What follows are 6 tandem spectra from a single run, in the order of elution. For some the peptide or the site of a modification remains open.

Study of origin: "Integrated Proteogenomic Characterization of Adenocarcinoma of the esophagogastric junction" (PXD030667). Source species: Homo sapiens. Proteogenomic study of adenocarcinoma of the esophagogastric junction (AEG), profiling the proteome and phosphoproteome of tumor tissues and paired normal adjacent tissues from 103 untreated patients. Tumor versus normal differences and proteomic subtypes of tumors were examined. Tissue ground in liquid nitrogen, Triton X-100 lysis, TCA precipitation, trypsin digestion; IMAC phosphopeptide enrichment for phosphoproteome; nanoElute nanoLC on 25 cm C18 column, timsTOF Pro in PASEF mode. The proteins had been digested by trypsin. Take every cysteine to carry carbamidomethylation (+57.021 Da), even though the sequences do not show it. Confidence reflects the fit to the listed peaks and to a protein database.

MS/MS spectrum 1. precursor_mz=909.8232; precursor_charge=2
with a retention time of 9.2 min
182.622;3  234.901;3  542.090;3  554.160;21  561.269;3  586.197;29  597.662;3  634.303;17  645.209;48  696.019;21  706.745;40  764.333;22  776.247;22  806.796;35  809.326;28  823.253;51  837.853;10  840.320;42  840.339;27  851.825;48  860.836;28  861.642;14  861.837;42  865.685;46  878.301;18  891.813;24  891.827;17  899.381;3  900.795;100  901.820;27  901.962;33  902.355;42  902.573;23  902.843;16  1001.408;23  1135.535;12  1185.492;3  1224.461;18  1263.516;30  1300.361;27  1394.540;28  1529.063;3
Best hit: QDT[Phospho]EEDEEEDEKDK
Posterior probability: 90%
Competing matches: -
Modifications: phosphorylation on T3
Mass error: -2.5 ppm
Peaks accounted for:
182.622;3(?)  234.901;3(?)  542.090;3(?)  554.160;21(b4)  561.269;3(?)  586.197;29(?)  597.662;3(?)  634.303;17(y5)  645.209;48(?)  696.019;21(?)  706.745;40(?)  764.333;22(?)  776.247;22(?)  806.796;35(?)  809.326;28(?)  823.253;51(?)  837.853;10(?)  840.320;42(?)  840.339;27(?)  851.825;48(?)  860.836;28(prec-H3PO4^2+)  861.642;14(?)  861.837;42(?)  865.685;46(?)  878.301;18(?)  891.813;24(?)  891.827;17(?)  899.381;3(?)  900.795;100(?)  901.820;27(?)  901.962;33(?)  902.355;42(?)  902.573;23(?)  902.843;16(?)  1001.408;23(?)  1135.535;12(?)  1185.492;3(?)  1224.461;18(?)  1263.516;30(?)  1300.361;27(b10)  1394.540;28(y11)  1529.063;3(?)

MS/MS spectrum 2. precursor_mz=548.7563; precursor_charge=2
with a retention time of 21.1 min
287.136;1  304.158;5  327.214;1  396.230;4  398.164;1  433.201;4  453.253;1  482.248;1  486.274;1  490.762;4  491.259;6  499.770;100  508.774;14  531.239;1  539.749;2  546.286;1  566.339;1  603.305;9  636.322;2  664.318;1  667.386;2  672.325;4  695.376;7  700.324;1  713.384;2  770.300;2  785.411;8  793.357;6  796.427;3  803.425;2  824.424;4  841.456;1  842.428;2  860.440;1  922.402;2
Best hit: GRLS[Phospho]GIEER
Posterior probability: 99%
Competing matches: -
Modifications: phosphorylation on S4
Mass error: -8.5 ppm
Peaks accounted for:
287.136;1(y2-NH3)  304.158;5(y2)  327.214;1(b3)  396.230;4(b4-H3PO4)  398.164;1(?)  433.201;4(y3)  453.253;1(b5-H3PO4)  482.248;1(?)  486.274;1(?)  490.762;4(?)  491.259;6(?)  499.770;100(prec-H3PO4^2+)  508.774;14(?)  531.239;1(?)  539.749;2(prec-H2O^2+)  546.286;1(y4)  566.339;1(b6-H3PO4)  603.305;9(y5)  636.322;2(a6)  664.318;1(b6)  667.386;2(?)  672.325;4(y6-H3PO4)  695.376;7(b7-H3PO4)  700.324;1(?)  713.384;2(?)  770.300;2(y6)  785.411;8(y7-H3PO4)  793.357;6(b7)  796.427;3(?)  803.425;2(?)  824.424;4(b8-H3PO4)  841.456;1(?)  842.428;2(?)  860.440;1(?)  922.402;2(b8)

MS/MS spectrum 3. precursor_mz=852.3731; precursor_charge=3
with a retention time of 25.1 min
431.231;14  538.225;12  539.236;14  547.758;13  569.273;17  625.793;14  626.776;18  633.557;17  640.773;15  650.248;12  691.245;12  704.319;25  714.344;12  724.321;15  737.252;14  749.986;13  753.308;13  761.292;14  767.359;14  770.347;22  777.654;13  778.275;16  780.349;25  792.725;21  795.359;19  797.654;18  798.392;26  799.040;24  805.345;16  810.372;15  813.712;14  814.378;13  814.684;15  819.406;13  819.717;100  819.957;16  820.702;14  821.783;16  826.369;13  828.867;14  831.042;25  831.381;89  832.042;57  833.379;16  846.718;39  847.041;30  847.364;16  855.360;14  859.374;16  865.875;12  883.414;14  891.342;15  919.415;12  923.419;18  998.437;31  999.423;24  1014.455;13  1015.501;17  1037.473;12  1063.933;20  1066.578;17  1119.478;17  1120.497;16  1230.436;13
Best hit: GM[Oxidation]IIEHEGDRPSS[Phospho]KTEIEMDGK
Posterior probability: 55%
Competing matches: GM[Oxidation]IIEHEGDRPS[Phospho]SKTEIEMDGK 30%; GM[Oxidation]IIEHEGDRPSSKT[Phospho]EIEMDGK 5%
The fragments leave the site open.
Peaks accounted for (first sequence):
431.231;14(b4)  538.225;12(?)  539.236;14(?)  547.758;13(?)  569.273;17(?)  625.793;14(?)  626.776;18(?)  633.557;17(?)  640.773;15(?)  650.248;12(?)  691.245;12(?)  704.319;25(b13-H3PO4^2+)  714.344;12(?)  724.321;15(?)  737.252;14(?)  749.986;13(?)  753.308;13(b13^2+)  761.292;14(?)  767.359;14(?)  770.347;22(y13-H2O^2+)  777.654;13(?)  778.275;16(?)  780.349;25(?)  792.725;21(?)  795.359;19(?)  797.654;18(?)  798.392;26(?)  799.040;24(?)  805.345;16(?)  810.372;15(?)  813.712;14(?)  814.378;13(?)  814.684;15(?)  819.406;13(?)  819.717;100(prec-H3PO4^3+)  819.957;16(?)  820.702;14(?)  821.783;16(?)  826.369;13(b7)  828.867;14(?)  831.042;25(prec-CH4SO^3+)  831.381;89(?)  832.042;57(?)  833.379;16(?)  846.718;39(prec-NH3^3+)  847.041;30(?)  847.364;16(?)  855.360;14(?)  859.374;16(b15-NH3^2+)  865.875;12(?)  883.414;14(b8)  891.342;15(?)  919.415;12(?)  923.419;18(?)  998.437;31(b9)  999.423;24(?)  1014.455;13(?)  1015.501;17(?)  1037.473;12(?)  1063.933;20(?)  1066.578;17(?)  1119.478;17(y19^2+)  1120.497;16(?)  1230.436;13(?)

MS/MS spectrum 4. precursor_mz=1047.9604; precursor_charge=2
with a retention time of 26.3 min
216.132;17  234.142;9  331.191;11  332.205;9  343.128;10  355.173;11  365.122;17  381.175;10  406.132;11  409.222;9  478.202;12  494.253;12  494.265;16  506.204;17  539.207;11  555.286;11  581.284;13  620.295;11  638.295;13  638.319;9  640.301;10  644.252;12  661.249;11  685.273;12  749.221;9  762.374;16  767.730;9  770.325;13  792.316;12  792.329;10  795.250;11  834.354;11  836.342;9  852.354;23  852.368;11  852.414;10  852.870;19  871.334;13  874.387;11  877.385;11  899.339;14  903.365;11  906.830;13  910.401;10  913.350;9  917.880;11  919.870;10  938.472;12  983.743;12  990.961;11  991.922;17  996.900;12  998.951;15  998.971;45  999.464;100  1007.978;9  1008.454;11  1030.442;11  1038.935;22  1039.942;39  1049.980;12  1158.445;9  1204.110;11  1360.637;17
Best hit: IYDGGART[Phospho]EDEVQSYPSK
Posterior probability: 85%
Competing matches: IY[Phospho]DGGARTEDEVQSYPSK 5%
The fragments leave the site open.
Modifications: phosphorylation on T8
Mass error: +5.7 ppm
Peaks accounted for (first sequence):
216.132;17(y2-H2O)  234.142;9(y2)  331.191;11(?)  332.205;9(?)  343.128;10(?)  355.173;11(?)  365.122;17(?)  381.175;10(?)  406.132;11(?)  409.222;9(?)  478.202;12(?)  494.253;12(?)  494.265;16(y4)  506.204;17(?)  539.207;11(?)  555.286;11(?)  581.284;13(y5)  620.295;11(?)  638.295;13(?)  638.319;9(?)  640.301;10(?)  644.252;12(b11^2+)  661.249;11(?)  685.273;12(b12-NH3^2+)  749.221;9(?)  762.374;16(?)  767.730;9(?)  770.325;13(?)  792.316;12(b14-H2O^2+)  792.329;10(?)  795.250;11(?)  834.354;11(?)  836.342;9(?)  852.354;23(?)  852.368;11(y15^2+)  852.414;10(?)  852.870;19(y15^2+ 13C)  871.334;13(?)  874.387;11(?)  877.385;11(?)  899.339;14(?)  903.365;11(?)  906.830;13(?)  910.401;10(?)  913.350;9(?)  917.880;11(?)  919.870;10(?)  938.472;12(?)  983.743;12(?)  990.961;11(?)  991.922;17(?)  996.900;12(?)  998.951;15(?)  998.971;45(prec-H3PO4^2+)  999.464;100(prec-H3PO4^2+ 13C)  1007.978;9(?)  1008.454;11(?)  1030.442;11(?)  1038.935;22(prec-H2O^2+)  1039.942;39(?)  1049.980;12(?)  1158.445;9(b10)  1204.110;11(?)  1360.637;17(?)

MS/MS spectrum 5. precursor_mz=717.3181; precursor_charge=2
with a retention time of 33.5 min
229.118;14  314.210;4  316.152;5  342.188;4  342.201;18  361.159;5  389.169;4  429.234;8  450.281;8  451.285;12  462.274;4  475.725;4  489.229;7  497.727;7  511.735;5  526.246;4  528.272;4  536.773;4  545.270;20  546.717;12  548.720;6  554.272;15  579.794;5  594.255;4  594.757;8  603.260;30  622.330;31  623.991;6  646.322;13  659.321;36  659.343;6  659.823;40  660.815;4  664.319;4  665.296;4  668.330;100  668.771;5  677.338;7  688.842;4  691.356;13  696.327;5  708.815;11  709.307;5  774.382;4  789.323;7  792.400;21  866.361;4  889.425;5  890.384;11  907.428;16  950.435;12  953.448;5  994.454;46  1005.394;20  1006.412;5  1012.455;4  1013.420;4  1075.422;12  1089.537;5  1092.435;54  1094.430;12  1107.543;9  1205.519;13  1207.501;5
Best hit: DIISDTS[Phospho]GDFRK
Posterior probability: 98%
Competing matches: -
Modifications: phosphorylation on S7
Mass error: -1.3 ppm
Peaks accounted for:
229.118;14(b2)  314.210;4(a3)  316.152;5(internal ISD)  342.188;4(?)  342.201;18(b3)  361.159;5(?)  389.169;4(?)  429.234;8(b4)  450.281;8(y3)  451.285;12(?)  462.274;4(?)  475.725;4(?)  489.229;7(?)  497.727;7(y9-H3PO4^2+)  511.735;5(?)  526.246;4(b5-H2O)  528.272;4(?)  536.773;4(?)  545.270;20(?)  546.717;12(y9^2+)  548.720;6(?)  554.272;15(y10-H3PO4^2+)  579.794;5(?)  594.255;4(y10-H2O^2+)  594.757;8(y10-NH3^2+)  603.260;30(y10^2+)  622.330;31(y5)  623.991;6(?)  646.322;13(?)  659.321;36(?)  659.343;6(?)  659.823;40(?)  660.815;4(?)  664.319;4(?)  665.296;4(?)  668.330;100(prec-H3PO4^2+)  668.771;5(?)  677.338;7(?)  688.842;4(?)  691.356;13(y6-H3PO4)  696.327;5(?)  708.815;11(?)  709.307;5(?)  774.382;4(?)  789.323;7(y6)  792.400;21(y7-H3PO4)  866.361;4(?)  889.425;5(?)  890.384;11(y7)  907.428;16(y8-H3PO4)  950.435;12(?)  953.448;5(?)  994.454;46(y9-H3PO4)  1005.394;20(y8)  1006.412;5(?)  1012.455;4(?)  1013.420;4(?)  1075.422;12(?)  1089.537;5(?)  1092.435;54(y9)  1094.430;12(?)  1107.543;9(y10-H3PO4)  1205.519;13(y10)  1207.501;5(?)

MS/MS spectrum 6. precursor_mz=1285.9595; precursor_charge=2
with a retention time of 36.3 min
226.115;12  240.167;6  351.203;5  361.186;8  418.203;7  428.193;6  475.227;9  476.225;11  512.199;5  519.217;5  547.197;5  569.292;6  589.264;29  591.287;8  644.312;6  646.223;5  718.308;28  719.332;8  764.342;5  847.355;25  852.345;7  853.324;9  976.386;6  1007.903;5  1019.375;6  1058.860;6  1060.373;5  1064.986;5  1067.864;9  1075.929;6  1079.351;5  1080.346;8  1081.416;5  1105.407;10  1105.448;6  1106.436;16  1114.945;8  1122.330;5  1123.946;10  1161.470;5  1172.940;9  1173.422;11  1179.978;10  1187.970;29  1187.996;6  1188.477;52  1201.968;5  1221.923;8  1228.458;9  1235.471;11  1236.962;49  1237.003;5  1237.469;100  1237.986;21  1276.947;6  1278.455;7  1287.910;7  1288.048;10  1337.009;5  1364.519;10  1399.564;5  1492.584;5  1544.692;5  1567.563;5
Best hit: AGPLGGS[Phospho]S[Phospho]YEEEEEEEEGGGGGER
Posterior probability: 60%
Competing matches: AGPLGGSS[Phospho]Y[Phospho]EEEEEEEEGGGGGER 20%; AGPLGGS[Phospho]SY[Phospho]EEEEEEEEGGGGGER 15%
The fragments leave the site open.
Peaks accounted for (first sequence):
226.115;12(b3)  240.167;6(?)  351.203;5(?)  361.186;8(y3)  418.203;7(y4)  428.193;6(?)  475.227;9(y5)  476.225;11(?)  512.199;5(?)  519.217;5(?)  547.197;5(?)  569.292;6(?)  589.264;29(y7)  591.287;8(?)  644.312;6(?)  646.223;5(?)  718.308;28(y8)  719.332;8(?)  764.342;5(?)  847.355;25(y9)  852.345;7(b9-H3PO4)  853.324;9(?)  976.386;6(y10)  1007.903;5(?)  1019.375;6(?)  1058.860;6(?)  1060.373;5(?)  1064.986;5(?)  1067.864;9(y20-H3PO4^2+)  1075.929;6(?)  1079.351;5(b10)  1080.346;8(?)  1081.416;5(?)  1105.407;10(?)  1105.448;6(y11)  1106.436;16(?)  1114.945;8(?)  1122.330;5(?)  1123.946;10(?)  1161.470;5(?)  1172.940;9(y22-H3PO4^2+)  1173.422;11(y21^2+)  1179.978;10(?)  1187.970;29(?)  1187.996;6(?)  1188.477;52(?)  1201.968;5(?)  1221.923;8(y22^2+)  1228.458;9(?)  1235.471;11(?)  1236.962;49(prec-H3PO4^2+)  1237.003;5(?)  1237.469;100(prec-H3PO4^2+ 13C)  1237.986;21(?)  1276.947;6(prec-H2O^2+)  1278.455;7(?)  1287.910;7(?)  1288.048;10(?)  1337.009;5(?)  1364.519;10(?)  1399.564;5(?)  1492.584;5(y14)  1544.692;5(?)  1567.563;5(?)